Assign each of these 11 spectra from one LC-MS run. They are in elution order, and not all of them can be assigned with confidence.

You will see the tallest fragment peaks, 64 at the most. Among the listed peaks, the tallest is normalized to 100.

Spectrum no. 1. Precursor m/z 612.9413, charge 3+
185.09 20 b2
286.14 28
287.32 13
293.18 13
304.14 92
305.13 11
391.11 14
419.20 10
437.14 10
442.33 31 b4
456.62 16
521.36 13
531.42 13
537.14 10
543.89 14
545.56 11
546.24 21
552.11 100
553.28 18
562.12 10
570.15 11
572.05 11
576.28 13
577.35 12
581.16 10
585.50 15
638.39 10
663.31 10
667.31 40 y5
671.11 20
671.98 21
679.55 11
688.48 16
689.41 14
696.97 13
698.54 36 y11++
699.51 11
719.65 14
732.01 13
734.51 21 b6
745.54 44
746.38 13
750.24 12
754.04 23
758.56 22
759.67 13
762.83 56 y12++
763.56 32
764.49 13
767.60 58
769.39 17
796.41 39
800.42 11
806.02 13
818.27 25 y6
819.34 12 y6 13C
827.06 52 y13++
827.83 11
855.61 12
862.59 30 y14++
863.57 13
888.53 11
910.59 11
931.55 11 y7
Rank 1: LAKEYEATLEEC(cam)C(cam)AK plus a sodium ion in place of a proton (+21.982 Da), site not determined
Match probability: 0.90

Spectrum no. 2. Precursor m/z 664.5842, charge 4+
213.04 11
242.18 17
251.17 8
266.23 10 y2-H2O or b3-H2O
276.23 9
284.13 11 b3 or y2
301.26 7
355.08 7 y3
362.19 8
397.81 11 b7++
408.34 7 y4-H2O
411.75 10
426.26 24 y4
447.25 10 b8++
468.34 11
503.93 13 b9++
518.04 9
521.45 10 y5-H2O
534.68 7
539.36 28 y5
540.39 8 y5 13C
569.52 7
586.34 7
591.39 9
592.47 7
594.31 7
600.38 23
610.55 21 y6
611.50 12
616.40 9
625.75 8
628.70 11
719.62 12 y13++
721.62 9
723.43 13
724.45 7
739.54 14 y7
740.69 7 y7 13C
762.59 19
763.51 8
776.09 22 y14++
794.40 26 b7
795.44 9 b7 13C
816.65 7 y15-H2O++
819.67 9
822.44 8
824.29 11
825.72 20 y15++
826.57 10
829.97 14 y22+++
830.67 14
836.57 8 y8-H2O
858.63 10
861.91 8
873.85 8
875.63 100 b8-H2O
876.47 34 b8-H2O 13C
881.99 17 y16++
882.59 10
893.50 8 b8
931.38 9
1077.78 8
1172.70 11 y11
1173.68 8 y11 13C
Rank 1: APDEEDHVLVLHKGNFDEALAAHK
Match probability: 0.99
Modifications: none
Precursor error: -0.4 ppm
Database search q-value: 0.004

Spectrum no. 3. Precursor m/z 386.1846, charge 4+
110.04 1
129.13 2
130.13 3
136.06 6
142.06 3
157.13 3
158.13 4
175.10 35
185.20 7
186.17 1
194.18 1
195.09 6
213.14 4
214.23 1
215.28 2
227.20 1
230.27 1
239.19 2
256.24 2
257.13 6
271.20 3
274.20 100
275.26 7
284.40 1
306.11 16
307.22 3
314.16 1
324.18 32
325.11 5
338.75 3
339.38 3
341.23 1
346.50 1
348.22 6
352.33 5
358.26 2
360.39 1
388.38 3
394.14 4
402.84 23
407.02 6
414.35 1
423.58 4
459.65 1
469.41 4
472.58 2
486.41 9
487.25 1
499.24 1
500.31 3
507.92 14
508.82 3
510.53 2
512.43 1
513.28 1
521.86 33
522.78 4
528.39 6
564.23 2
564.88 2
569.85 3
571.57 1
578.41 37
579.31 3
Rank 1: no peptide assigned

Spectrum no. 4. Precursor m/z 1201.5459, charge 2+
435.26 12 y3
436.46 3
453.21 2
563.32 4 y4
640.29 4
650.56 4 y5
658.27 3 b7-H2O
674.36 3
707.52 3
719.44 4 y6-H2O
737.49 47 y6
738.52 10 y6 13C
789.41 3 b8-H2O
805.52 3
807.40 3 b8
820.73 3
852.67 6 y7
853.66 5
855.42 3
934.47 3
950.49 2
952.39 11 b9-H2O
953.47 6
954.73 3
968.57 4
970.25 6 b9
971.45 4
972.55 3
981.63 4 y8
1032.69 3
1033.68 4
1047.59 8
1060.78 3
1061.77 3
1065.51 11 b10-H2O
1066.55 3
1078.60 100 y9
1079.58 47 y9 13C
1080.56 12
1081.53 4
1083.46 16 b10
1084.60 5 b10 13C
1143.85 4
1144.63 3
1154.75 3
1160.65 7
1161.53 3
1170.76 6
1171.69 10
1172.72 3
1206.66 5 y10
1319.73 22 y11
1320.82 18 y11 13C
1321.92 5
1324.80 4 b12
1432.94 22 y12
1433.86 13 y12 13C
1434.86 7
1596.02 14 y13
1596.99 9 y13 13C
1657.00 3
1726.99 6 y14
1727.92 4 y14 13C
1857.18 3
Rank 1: N(deam)GGETSEMYLIQPEDSSKPYR
Match probability: 0.70

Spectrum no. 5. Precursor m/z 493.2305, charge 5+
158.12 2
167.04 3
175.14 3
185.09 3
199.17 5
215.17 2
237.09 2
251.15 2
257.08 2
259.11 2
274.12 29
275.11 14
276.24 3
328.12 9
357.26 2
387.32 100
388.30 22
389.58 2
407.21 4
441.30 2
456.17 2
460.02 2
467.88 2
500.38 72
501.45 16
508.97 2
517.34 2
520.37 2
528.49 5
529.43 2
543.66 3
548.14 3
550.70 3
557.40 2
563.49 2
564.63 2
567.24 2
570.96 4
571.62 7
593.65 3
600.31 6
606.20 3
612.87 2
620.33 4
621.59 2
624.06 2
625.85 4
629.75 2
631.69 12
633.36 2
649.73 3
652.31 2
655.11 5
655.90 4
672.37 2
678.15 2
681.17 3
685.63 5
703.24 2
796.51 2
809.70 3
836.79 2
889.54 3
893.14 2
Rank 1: unidentified

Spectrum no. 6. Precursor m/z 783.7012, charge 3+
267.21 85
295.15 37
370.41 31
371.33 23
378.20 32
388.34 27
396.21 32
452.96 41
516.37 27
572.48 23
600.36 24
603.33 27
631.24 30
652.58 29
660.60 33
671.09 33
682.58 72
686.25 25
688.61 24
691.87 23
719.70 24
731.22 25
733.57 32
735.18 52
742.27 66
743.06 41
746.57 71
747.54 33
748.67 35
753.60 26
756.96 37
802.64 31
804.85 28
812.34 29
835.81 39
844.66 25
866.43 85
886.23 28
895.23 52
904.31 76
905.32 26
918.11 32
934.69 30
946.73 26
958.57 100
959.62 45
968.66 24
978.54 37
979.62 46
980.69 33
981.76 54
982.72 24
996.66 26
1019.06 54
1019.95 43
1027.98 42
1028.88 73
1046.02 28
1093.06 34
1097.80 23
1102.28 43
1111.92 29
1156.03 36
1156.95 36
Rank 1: unknown

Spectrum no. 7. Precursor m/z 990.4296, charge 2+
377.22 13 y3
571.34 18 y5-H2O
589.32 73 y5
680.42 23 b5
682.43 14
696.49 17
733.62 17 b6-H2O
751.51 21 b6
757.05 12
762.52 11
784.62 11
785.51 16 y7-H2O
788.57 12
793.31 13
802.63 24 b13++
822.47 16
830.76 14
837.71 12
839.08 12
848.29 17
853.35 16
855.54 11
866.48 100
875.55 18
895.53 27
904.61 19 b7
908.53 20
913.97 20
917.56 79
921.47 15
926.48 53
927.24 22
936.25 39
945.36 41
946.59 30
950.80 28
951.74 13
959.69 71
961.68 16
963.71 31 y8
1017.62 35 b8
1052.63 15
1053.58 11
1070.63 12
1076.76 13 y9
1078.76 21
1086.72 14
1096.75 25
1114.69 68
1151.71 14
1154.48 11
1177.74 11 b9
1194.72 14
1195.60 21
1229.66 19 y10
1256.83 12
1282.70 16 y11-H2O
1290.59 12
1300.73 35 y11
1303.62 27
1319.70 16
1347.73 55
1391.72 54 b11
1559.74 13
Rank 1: FFTFHADIC(cam)TLPDTEK plus a calcium ion in place of two protons (+37.947 Da), site not determined
Match probability: 0.90

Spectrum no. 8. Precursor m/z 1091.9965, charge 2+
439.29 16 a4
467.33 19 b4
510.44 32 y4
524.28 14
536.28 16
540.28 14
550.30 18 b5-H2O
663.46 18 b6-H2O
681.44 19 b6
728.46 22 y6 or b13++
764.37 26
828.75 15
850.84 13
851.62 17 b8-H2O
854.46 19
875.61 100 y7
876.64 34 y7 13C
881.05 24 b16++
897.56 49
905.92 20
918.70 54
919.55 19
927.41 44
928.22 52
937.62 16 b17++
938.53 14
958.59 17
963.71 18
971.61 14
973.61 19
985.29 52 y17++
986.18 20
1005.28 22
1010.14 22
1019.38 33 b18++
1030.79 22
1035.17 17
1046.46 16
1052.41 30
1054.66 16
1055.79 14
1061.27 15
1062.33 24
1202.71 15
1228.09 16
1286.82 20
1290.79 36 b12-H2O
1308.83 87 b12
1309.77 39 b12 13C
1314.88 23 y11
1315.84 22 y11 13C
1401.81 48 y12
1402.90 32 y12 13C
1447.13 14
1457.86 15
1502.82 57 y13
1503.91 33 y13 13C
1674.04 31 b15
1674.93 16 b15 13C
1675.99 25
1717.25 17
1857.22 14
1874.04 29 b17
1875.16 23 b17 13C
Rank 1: VDDHTLTSSNTDFAFSLYK with a sodium ion in place of a proton (+21.982 Da) (unlocalised)
Match probability: 0.90

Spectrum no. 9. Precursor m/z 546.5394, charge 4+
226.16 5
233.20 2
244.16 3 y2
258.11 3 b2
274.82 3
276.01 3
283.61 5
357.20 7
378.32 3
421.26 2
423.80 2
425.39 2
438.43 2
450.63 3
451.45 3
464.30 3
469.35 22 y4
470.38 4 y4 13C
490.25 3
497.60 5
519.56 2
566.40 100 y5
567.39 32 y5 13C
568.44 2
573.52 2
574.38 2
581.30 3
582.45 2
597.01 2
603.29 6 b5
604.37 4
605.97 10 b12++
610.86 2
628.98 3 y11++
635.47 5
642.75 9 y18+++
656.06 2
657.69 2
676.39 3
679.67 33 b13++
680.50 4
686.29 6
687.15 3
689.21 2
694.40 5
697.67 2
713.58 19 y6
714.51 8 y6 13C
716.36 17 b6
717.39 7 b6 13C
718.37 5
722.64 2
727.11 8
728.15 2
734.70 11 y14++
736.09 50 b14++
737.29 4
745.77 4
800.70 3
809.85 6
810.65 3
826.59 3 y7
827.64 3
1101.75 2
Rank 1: C(cam)PPPELPGGPSVFIFPPKPK with a sodium ion in place of a proton (+21.982 Da); the site is not settled
Match probability: 0.90

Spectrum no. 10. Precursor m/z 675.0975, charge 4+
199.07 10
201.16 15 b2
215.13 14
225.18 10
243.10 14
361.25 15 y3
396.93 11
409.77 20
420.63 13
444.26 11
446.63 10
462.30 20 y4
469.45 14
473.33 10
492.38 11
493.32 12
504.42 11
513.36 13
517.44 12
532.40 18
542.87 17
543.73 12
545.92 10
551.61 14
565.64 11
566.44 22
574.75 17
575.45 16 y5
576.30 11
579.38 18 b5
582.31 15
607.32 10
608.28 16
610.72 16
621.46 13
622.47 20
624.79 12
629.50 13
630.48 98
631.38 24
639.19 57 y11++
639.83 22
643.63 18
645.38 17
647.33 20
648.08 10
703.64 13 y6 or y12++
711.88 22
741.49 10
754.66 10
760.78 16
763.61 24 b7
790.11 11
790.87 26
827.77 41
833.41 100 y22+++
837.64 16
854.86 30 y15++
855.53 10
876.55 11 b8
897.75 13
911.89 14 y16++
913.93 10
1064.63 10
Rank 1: SLQDIIAILGMDELSEEDKLTVSR with a sodium ion in place of a proton (+21.982 Da); the site is not settled
Match probability: 0.90

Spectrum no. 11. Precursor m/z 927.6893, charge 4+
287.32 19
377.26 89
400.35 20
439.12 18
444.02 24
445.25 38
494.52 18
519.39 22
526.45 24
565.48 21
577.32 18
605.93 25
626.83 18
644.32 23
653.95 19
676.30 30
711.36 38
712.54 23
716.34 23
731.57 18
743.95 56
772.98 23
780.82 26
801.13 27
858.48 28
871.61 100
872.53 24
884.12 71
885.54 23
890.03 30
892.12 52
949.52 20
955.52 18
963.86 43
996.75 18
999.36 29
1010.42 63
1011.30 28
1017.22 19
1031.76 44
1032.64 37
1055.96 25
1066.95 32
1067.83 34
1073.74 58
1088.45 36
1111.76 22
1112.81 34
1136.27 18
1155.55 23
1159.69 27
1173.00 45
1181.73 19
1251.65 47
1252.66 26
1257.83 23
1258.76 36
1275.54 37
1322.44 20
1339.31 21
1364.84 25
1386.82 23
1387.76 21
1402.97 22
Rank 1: none found

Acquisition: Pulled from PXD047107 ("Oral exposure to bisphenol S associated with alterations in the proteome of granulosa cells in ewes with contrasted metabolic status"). The sample under study is from Ovis aries. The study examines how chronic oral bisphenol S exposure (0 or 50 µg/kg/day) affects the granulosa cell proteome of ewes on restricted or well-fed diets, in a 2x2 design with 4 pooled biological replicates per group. The sample: strain: Ile-de-France; material: granulosa cells from preovulatory follicles; fraction: gel band 2. Enzyme used for proteolysis: trypsin. The experiment used LTQ Orbitrap Velos as its mass spectrometer. MS2 resolution: low (0.5 m/z tolerance).